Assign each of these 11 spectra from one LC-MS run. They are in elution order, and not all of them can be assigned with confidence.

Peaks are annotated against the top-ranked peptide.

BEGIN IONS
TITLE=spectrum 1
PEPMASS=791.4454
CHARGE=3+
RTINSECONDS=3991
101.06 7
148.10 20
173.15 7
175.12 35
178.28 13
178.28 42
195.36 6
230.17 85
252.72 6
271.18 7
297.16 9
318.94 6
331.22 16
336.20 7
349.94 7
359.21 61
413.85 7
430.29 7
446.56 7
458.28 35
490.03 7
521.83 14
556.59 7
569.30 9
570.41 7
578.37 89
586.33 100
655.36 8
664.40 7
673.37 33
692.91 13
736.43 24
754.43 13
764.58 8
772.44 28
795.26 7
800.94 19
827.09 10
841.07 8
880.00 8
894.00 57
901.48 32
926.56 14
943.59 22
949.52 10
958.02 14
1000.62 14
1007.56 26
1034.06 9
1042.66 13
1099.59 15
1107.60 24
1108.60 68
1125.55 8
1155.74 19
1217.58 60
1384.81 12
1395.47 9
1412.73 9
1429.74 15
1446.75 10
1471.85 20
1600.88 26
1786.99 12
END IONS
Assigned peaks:
* 175.12 = y1
* 943.59 = y7
* 1042.66 = y8
* 521.83 = y8^2+
* 1155.74 = y9
* 578.37 = y9^2+
* 664.40 = y11^2+
* 1384.81 = y12
* 692.91 = y12^2+
* 1471.85 = y13
* 736.43 = y13^2+
* 1600.88 = y14
* 800.94 = y14^2+
* 958.02 = y17^2+
* 1007.56 = y18^2+
* 359.21 = b1
* 458.28 = b2
* 586.33 = b3
* 673.37 = b4
* 772.44 = b5
* 901.48 = b6
* 1217.58 = b10
* 1429.74 = b12
* 1786.99 = b13
* 894.00 = b13^2+
* 271.18 = y2-NH3
* 926.56 = y7-NH3
* 949.52 = y17-NH3^2+
* 655.36 = b4-H2O
* 754.43 = b5-H2O
* 1034.06 = b17-H2O^2+
* 331.22 = a1
* 430.29 = a2
* 570.41 = int. LVK(tmt)
* 230.17 = tag ion
Assignment: (tmt)-EVQSVESGGDLVK(tmt)PGGSLR 75% / none of these 25%

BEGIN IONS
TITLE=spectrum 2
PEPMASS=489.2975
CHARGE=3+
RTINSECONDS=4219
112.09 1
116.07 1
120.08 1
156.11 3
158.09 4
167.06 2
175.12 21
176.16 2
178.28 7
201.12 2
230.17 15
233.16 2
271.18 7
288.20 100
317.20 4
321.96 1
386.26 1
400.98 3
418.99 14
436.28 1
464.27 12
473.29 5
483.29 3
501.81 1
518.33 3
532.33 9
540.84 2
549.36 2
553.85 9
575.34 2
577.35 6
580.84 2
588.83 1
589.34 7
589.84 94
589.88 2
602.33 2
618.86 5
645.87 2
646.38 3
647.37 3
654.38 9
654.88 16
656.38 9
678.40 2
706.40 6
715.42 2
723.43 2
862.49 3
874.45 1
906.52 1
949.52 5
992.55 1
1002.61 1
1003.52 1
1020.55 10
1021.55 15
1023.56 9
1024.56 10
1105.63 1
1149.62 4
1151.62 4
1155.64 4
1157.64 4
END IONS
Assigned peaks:
* 175.12 = y1
* 288.20 = y2
* 1002.61 = y6
* 501.81 = y6^2+
* 575.34 = y7^2+
* 317.20 = b1
* 464.27 = b2
* 577.35 = b3
* 706.40 = b4
* 532.33 = b5^2+
* 589.84 = b6^2+
* 646.38 = b7^2+
* 158.09 = y1-NH3
* 271.18 = y2-NH3
* 580.84 = b6-H2O^2+
* 436.28 = a2
* 549.36 = a3
* 678.40 = a4
* 483.29 = parent-H2O^3+
* 473.29 = int. K(tmt)D
* 602.33 = int. EK(tmt)D
* 715.42 = int. LEK(tmt)D
* 112.09 = imm R-NH3
* 120.08 = imm F
* 230.17 = tag ion
Assignment: (tmt)-SFLEK(tmt)DLR 99%

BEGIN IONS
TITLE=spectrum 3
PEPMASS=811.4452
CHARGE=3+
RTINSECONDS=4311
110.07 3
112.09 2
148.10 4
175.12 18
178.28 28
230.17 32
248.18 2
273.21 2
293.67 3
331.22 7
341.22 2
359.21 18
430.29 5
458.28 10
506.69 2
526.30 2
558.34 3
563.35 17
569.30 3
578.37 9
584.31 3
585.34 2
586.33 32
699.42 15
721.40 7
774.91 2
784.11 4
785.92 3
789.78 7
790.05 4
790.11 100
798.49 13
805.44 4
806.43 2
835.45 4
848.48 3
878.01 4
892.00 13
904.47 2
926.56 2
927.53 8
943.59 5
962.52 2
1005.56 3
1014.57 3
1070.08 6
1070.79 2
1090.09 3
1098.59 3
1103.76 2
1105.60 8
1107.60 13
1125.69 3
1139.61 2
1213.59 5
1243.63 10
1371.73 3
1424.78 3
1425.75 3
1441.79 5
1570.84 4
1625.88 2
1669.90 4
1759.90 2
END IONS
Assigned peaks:
* 175.12 = y1
* 943.59 = y7
* 578.37 = y9^2+
* 359.21 = b1
* 458.28 = b2
* 586.33 = b3
* 926.56 = y7-NH3
* 1213.59 = b10-CH4SO
* 331.22 = a1
* 430.29 = a2
* 558.34 = a3
* 790.11 = parent-CH4SO^3+
* 805.44 = parent-H2O^3+
* 112.09 = imm R-NH3
* 230.17 = tag ion
Assignment: (tmt)-EVQM(ox)VESGGDLVK(tmt)PGGSLR 85% / none of these 15%

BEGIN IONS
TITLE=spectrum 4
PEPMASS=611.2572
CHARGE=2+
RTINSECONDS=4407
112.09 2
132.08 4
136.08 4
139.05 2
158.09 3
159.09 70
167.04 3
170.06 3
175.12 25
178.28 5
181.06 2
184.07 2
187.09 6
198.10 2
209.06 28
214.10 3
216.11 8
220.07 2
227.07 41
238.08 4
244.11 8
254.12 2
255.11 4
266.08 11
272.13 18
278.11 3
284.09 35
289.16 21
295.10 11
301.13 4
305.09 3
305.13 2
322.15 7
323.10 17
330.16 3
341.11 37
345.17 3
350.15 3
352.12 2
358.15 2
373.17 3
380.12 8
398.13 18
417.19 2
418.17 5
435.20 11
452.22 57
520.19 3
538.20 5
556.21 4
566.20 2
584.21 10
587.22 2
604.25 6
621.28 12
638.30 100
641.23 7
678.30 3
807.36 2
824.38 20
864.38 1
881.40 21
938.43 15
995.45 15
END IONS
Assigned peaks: nothing assigned
Assignment: (tmt)-DEGDAGEGEN 60% / none of these 40%

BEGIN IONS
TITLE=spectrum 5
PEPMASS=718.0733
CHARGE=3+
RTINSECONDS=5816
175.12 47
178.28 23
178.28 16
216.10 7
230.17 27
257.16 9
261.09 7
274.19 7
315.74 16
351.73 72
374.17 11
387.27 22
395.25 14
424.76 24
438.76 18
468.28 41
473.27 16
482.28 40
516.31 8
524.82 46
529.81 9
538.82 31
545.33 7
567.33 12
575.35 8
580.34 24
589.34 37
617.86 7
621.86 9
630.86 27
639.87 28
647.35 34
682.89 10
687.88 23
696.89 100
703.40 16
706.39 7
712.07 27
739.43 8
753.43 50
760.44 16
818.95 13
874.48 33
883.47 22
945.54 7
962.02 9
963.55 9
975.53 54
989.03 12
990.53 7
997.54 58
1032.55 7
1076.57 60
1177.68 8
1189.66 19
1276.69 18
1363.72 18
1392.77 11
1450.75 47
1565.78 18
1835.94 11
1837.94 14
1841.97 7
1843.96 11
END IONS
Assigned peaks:
* 175.12 = y1
* 274.19 = y2
* 387.27 = y3
* 516.31 = y4
* 647.35 = y5
* 760.44 = y6
* 874.48 = y7
* 975.53 = y8
* 1076.57 = y9
* 1189.66 = y10
* 1276.69 = y11
* 1363.72 = y12
* 1450.75 = y13
* 1565.78 = y14
* 351.73 = b2^2+
* 395.25 = b3^2+
* 438.76 = b4^2+
* 963.55 = b5
* 482.28 = b5^2+
* 538.82 = b6^2+
* 1177.68 = b7
* 589.34 = b7^2+
* 639.87 = b8^2+
* 1392.77 = b9
* 696.89 = b9^2+
* 753.43 = b10^2+
* 818.95 = b11^2+
* 883.47 = b12^2+
* 257.16 = y2-NH3
* 945.54 = b5-H2O
* 473.27 = b5-H2O^2+
* 529.81 = b6-H2O^2+
* 580.34 = b7-H2O^2+
* 630.86 = b8-H2O^2+
* 687.88 = b9-H2O^2+
* 712.07 = parent-H2O^3+
* 216.10 = int. TN
* 261.09 = int. ME
* 374.17 = int. IME
* 230.17 = tag ion
Assignment: (tmt)-K(tmt)DSSSLTTNIMELVR 99%

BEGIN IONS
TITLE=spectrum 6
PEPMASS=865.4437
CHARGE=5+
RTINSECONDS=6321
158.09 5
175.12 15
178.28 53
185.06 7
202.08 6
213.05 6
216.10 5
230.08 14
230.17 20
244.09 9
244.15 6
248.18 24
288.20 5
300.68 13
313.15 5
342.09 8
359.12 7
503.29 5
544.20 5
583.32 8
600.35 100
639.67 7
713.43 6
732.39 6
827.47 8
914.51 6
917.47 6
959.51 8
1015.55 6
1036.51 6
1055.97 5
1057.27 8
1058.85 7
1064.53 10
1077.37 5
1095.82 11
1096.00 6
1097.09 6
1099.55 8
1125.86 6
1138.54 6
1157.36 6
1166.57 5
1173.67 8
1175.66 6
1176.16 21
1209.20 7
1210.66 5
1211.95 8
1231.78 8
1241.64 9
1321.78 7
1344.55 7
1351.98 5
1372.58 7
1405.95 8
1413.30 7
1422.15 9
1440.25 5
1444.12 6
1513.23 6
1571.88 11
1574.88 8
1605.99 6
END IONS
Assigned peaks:
* 175.12 = y1
* 288.20 = y2
* 503.29 = y4
* 600.35 = y5
* 300.68 = y5^2+
* 713.43 = y6
* 827.47 = y7
* 914.51 = y8
* 1015.55 = y9
* 1166.57 = b16^2+
* 1036.51 = b22^3+
* 158.09 = y1-NH3
* 583.32 = y5-NH3
* 313.15 = int. PTN
* 230.17 = tag ion
Assignment: (tmt)-DNENAINEYSSELEK(tmt)HQLYIEETVTSNIPTNLR as its M+1 isotope 90%

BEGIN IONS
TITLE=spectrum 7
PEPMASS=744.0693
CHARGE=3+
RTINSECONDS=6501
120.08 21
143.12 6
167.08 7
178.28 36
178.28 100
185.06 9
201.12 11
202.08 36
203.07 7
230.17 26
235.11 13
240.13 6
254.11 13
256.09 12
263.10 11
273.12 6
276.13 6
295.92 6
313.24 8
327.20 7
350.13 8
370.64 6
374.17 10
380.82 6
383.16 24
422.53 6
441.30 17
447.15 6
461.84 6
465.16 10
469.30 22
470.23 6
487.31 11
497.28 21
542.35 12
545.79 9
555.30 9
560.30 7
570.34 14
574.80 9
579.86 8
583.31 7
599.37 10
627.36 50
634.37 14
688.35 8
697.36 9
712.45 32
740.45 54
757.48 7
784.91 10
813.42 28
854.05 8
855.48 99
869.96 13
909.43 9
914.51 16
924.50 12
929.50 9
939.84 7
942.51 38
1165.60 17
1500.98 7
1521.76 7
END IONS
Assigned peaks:
* 487.31 = b3
* 634.37 = b4
* 909.43 = b6
* 784.91 = b10^2+
* 813.42 = b11^2+
* 869.96 = b12^2+
* 327.20 = y3-H2O
* 469.30 = b3-H2O
* 120.08 = imm F
* 230.17 = tag ion
Assignment: (tmt)-SLGFC(cam)DTNSK(tmt)GIFQVV 75% / none of these 25%

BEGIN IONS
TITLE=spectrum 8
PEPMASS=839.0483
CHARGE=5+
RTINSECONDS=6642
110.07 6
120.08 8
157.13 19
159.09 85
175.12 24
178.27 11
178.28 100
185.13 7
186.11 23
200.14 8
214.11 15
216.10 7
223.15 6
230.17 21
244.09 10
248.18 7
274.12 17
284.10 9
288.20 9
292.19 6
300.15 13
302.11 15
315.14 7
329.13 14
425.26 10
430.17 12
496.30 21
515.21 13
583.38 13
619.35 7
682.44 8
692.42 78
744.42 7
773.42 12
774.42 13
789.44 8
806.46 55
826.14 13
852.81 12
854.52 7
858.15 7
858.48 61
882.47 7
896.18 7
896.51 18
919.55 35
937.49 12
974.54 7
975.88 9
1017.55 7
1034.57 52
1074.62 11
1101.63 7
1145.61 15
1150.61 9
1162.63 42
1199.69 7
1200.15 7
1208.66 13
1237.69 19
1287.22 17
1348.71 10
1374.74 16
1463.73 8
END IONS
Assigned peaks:
* 175.12 = y1
* 1074.62 = y6
* 1237.69 = y7
* 619.35 = y7^2+
* 1374.74 = y8
* 744.42 = y9^2+
* 882.47 = y11^2+
* 826.14 = y16^3+
* 1287.22 = y17^2+
* 858.48 = y17^3+
* 896.18 = y18^3+
* 185.13 = b2
* 300.15 = b3
* 1150.61 = b19^2+
* 937.49 = y12-H2O^2+
* 157.13 = a2
* 583.38 = int. PGAK(tmt)
* 682.44 = int. PGAK(tmt)V
* 110.07 = imm H
* 120.08 = imm F
* 159.09 = imm W
* 230.17 = tag ion
* 896.51 = y18^3+ 13C
Assignment: ALDMENFQTEVNILPGAK(tmt)VQFELHYQEVK(tmt)WR 90%

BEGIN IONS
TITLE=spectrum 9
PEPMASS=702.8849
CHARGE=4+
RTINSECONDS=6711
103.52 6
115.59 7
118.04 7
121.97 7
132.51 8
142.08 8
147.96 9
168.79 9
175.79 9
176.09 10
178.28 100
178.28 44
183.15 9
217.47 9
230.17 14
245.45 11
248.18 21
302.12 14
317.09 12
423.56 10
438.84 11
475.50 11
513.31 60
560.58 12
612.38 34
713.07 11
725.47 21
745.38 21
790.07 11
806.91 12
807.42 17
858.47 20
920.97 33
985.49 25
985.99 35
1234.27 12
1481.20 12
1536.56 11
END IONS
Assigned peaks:
* 513.31 = y5
* 612.38 = y6
* 725.47 = y7
* 806.91 = b14^2+
* 920.97 = b16^2+
* 985.49 = b17^2+
* 230.17 = tag ion
* 807.42 = b14^2+ 13C
* 985.99 = b17^2+ 13C
Assignment: (tmt)-FGGVLHLSDLDGDGLDEIIVGAPLR as its M+1 isotope 90%

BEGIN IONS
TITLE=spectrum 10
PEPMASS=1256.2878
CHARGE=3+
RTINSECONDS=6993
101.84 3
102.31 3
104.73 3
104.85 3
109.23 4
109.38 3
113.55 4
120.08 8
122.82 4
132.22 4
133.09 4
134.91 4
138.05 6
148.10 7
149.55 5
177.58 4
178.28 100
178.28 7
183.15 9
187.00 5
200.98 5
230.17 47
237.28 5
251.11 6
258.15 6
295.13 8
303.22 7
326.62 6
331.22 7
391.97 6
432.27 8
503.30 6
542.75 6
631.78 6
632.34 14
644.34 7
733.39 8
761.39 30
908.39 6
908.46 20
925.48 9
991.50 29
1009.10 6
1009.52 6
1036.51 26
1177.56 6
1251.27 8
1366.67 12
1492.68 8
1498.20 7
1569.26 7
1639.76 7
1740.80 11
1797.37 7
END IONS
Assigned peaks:
* 295.13 = y2
* 991.50 = y8
* 1177.56 = y10
* 331.22 = b1
* 432.27 = b2
* 503.30 = b3
* 632.34 = b4
* 761.39 = b5
* 908.46 = b6
* 1036.51 = b7
* 644.34 = y5-NH3
* 303.22 = a1
* 733.39 = a5
* 120.08 = imm F
* 230.17 = tag ion
Assignment: (tmt)-TTAEEFQPFFNEK(tmt)TFGAGEADC(cam)GLRPLFE 90%

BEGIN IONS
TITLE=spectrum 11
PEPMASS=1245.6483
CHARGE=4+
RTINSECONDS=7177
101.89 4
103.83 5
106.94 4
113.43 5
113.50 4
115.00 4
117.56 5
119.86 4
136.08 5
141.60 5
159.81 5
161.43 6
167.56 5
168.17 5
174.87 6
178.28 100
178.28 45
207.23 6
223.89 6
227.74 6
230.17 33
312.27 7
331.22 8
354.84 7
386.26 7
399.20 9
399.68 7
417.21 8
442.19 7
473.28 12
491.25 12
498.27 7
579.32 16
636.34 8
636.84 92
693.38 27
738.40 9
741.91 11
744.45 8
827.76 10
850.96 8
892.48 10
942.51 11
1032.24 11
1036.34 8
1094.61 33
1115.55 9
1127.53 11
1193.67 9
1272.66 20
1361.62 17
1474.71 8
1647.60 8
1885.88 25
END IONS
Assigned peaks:
* 738.40 = y6
* 1127.53 = y9
* 1361.62 = y11
* 1474.71 = y12
* 1885.88 = y16
* 331.22 = b1
* 491.25 = b2
* 473.28 = b4^2+
* 579.32 = b6^2+
* 1272.66 = b7
* 636.84 = b7^2+
* 693.38 = b8^2+
* 741.91 = b9^2+
* 850.96 = b11^2+
* 892.48 = b12-H2O^2+
* 942.51 = b13-NH3^2+
* 417.21 = int. PFAT
* 136.08 = imm Y
* 230.17 = tag ion
Assignment: (tmt)-TC(cam)PK(tmt)PDDIPFATVVPLK(tmt)TFYDPGEQIAYTC(cam)QPGYVFR as its M+1 isotope 90%

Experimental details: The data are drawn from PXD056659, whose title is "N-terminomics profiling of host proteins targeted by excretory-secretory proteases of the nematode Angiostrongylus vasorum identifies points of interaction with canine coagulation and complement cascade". Species in the dataset: Canis lupus familiaris and Angiostrongylus vasorum. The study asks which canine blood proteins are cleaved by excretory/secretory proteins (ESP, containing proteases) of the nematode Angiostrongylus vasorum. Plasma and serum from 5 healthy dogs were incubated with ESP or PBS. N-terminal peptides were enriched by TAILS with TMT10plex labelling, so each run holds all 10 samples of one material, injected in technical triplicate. ProteoMiner enrichment, reduction/alkylation, TMT10plex N-terminal labelling, pooling, trypsin digestion, HPG-ALD polymer negative selection (TAILS), C18 cleanup; nanoLC C18 Orbitrap Fusion Lumos DDA, HCD, positive mode. Recorded for this sample: material: plasma (citrate); health: healthy; tmt channels: Angiostrongylus vasorum ESP-treated and PBS control, 5 dogs each; extract: post-polymer N-terminal peptides (TAILS). Peptides were generated by digestion with trypsin. MS/MS on Orbitrap Fusion Lumos, fragmentation by HCD.